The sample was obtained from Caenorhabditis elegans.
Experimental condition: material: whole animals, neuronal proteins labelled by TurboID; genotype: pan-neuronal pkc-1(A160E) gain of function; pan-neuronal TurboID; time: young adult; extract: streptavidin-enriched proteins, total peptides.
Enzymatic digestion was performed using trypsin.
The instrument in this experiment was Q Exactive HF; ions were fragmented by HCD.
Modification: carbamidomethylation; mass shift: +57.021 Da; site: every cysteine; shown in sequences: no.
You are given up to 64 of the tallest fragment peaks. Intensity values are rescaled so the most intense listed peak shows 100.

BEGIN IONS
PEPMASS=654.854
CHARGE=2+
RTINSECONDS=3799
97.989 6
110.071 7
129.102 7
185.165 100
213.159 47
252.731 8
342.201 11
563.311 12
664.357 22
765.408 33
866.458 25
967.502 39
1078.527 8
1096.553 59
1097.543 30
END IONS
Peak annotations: a2 185.165, b2 213.159, b3 342.201, y5 563.311, y6 664.357, y7 765.408, y8 866.458, y9 967.502, y10-H2O 1078.527, y10 1096.553
Candidate peptides:
1. VIETTTTTTVSR | high, 99%
Modifications: none
Molecular formula: C54H97N15O22
Calculated monoisotopic mass: 1307.6933 Da
Bonds covered: 6 of 11
Source protein: AO13 ankyrin (unc-44, Q17343)
Protein positions: 4960-4971
Organism: Caenorhabditis elegans
Observed mass: 1307.693 Da
Order not fixed by the main ion series: V1-I2, T8-R12